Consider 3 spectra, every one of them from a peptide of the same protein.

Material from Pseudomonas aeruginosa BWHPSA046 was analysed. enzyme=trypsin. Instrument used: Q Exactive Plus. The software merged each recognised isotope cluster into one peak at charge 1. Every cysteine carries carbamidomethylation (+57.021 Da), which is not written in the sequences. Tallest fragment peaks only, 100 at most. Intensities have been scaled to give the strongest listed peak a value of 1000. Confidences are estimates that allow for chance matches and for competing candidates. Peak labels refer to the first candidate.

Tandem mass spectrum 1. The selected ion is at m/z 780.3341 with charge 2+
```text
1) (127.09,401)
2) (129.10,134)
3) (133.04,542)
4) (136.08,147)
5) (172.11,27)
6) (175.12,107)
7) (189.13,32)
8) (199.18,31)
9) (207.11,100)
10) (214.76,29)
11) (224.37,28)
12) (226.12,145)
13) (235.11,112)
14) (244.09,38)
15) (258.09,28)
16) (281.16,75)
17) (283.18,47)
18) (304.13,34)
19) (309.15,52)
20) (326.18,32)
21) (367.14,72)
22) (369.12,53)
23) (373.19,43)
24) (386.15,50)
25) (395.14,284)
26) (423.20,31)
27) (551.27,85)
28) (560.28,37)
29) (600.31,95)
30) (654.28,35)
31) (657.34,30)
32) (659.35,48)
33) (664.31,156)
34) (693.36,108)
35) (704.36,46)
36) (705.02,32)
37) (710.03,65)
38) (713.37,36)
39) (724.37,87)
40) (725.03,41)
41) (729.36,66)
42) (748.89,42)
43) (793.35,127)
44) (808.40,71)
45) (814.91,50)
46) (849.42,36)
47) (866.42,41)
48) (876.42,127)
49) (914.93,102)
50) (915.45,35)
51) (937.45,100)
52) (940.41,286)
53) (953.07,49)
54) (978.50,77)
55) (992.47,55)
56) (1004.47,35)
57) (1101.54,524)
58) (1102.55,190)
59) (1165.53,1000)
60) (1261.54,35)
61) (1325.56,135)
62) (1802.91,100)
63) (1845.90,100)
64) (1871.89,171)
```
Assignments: 1165.53: y10, 133.04: imm C(cam), 1101.54: y10-CH4SO, 940.41: y8, 395.14: b3, 664.31: y6, 136.08: imm Y, 1325.56: y11, 876.42: y8-CH4SO, 793.35: y7, 235.11: b2, 175.12: y1, 207.11: a2, 600.31: y6-CH4SO, 367.14: a3, 729.36: y7-CH4SO, 386.15: internal-CPQ, 373.19: internal-PQF, 244.09: internal-EGG, 654.28: y11-H2O²⁺, 1004.47: y9-CH4SO
Ranked matches:
* YACPQFEGGM(ox)LDR [99%]

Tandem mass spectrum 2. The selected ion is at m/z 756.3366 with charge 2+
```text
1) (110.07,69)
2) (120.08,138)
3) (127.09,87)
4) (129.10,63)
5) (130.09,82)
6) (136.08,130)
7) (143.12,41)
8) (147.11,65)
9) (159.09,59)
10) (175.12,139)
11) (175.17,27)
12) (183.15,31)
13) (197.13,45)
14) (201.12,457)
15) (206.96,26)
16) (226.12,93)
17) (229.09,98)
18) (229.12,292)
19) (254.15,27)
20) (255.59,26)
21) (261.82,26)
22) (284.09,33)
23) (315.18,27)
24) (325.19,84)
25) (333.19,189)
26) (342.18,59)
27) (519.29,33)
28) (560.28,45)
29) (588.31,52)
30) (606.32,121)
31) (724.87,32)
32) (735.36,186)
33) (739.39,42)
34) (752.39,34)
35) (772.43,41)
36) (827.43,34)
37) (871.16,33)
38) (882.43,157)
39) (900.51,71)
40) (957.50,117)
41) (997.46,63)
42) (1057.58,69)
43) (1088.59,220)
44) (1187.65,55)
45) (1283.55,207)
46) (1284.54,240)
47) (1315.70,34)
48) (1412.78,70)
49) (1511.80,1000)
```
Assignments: 201.12: a2, 229.12: b2, 1283.55: y11, 333.19: y2, 735.36: y6, 882.43: y7, 120.08: imm F, 606.32: y5, 130.09: y1-NH3, 147.11: y1, 997.46: y8, 129.10: y1-H2O, 159.09: imm W, 588.31: y5-H2O, 519.29: y4, 315.18: y2-H2O
Ranked matches:
* VEGDNDFESSVWK [99%]

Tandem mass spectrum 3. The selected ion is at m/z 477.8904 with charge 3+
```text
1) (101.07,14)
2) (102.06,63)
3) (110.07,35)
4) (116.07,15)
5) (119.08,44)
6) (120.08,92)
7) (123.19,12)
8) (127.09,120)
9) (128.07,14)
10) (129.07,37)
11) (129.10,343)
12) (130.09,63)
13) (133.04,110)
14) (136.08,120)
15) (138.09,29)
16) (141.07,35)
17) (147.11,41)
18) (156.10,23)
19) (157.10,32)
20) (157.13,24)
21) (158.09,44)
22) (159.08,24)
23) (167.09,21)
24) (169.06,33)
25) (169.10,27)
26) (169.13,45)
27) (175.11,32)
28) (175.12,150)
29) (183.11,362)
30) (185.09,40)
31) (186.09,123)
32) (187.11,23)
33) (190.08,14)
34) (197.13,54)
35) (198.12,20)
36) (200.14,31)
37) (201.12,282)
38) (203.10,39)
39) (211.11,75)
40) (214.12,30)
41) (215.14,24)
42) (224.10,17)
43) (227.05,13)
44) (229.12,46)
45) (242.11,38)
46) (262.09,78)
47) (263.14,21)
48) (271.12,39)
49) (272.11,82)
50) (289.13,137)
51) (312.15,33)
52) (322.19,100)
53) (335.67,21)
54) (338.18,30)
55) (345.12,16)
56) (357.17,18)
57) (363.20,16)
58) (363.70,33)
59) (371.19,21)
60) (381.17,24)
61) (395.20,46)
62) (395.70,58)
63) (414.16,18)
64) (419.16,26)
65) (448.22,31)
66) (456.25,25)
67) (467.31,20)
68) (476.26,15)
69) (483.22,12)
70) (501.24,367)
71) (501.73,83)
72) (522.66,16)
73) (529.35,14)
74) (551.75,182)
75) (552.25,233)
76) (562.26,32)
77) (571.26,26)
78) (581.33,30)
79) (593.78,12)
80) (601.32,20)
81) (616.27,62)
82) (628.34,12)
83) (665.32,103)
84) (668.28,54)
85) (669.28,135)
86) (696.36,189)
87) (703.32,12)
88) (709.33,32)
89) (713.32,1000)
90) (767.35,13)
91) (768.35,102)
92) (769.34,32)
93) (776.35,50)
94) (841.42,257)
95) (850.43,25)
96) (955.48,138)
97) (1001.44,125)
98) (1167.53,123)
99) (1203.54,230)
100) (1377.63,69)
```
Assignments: 713.32: y5, 501.24: y3, 201.12: a2, 841.42: y6, 1203.54: y9, 551.75: y8²⁺, 175.12: y1, 289.13: internal-CK, 1001.44: y7, 136.08: imm Y, 133.04: imm C(cam), 262.09: internal-TC, 211.11: b2-H2O, 102.06: a1, 616.27: y4, 229.12: b2, 158.09: y1-NH3, 185.09: internal-TT-H2O, 203.10: internal-TT, 312.15: b3-H2O, 175.11: internal-TT-CO, 338.18: y2, 357.17: y5²⁺
Ranked matches:
* EVTTCKPDYYR [99%]

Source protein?
Leucine--tRNA ligase (leuS, Q9HX33).

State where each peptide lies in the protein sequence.
EVTTCKPDYYR (124-134), VEGDNDFESSVWK (367-379), YACPQFEGGMLDR (515-527).

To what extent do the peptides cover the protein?
Of the 873 residues in the protein, the peptides cover 37, or 4%.